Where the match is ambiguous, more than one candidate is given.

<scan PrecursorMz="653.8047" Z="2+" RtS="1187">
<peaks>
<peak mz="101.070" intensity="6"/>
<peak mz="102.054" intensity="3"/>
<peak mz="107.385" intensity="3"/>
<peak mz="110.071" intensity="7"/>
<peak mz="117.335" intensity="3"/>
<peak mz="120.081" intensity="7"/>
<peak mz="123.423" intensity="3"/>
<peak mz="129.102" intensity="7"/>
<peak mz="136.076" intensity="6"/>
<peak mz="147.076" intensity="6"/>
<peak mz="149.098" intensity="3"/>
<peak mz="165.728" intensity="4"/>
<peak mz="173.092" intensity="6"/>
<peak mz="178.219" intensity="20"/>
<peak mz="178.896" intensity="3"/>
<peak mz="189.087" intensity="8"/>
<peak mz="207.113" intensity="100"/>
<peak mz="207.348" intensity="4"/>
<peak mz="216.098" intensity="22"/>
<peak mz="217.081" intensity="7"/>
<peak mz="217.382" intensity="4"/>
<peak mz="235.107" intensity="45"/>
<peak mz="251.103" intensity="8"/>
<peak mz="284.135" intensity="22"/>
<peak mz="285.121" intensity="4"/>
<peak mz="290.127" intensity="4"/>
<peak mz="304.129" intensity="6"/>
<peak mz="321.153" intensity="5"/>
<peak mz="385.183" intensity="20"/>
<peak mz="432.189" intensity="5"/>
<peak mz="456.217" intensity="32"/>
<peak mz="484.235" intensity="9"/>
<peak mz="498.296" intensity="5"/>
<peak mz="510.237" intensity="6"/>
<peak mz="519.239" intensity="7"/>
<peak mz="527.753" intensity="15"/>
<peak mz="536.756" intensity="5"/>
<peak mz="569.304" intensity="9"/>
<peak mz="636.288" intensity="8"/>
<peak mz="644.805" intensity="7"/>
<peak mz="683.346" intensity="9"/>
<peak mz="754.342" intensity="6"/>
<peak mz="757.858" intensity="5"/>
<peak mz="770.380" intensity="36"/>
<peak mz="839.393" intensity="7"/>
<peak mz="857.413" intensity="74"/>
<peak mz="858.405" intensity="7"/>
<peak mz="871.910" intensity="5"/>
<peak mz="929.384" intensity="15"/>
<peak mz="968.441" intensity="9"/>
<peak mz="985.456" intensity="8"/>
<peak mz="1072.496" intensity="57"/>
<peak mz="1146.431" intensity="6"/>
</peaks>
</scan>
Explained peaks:
immonium Q	101.070
immonium H	110.071
immonium F	120.081
y1	147.076
int AT	173.092
a2	207.113
int SQ	216.098
b2	235.107
y2	284.135
b3-H2O	304.129
y3	385.183
b4-H2O	432.189
y4	456.217
y9-H2O++	484.235
y10-H2O++	527.753
y10++	536.756
y5	569.304
precursor-H2O++	644.805
y6	683.346
y7	770.380
y8-H2O	839.393
y8	857.413
y8 isotope	858.405
y9-NH3	968.441
y9	985.456
y10	1072.496
Likeliest peptide: SFSQSSNLATHQ - 99%
Modified residues: none
Molecular formula: C54H83N17O21
Error: -0.1 ppm
Explained intensity: 77%
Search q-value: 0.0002
Measured neutral mass: 1305.595 Da
Peptide ends: one end was not made by the enzyme

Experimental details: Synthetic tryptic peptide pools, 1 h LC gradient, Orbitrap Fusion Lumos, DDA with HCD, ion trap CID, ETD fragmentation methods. Sample details: run type: standard; material: synthetic tryptic peptide pool. Acquired with HCD fragmentation. Source: synthetic peptides.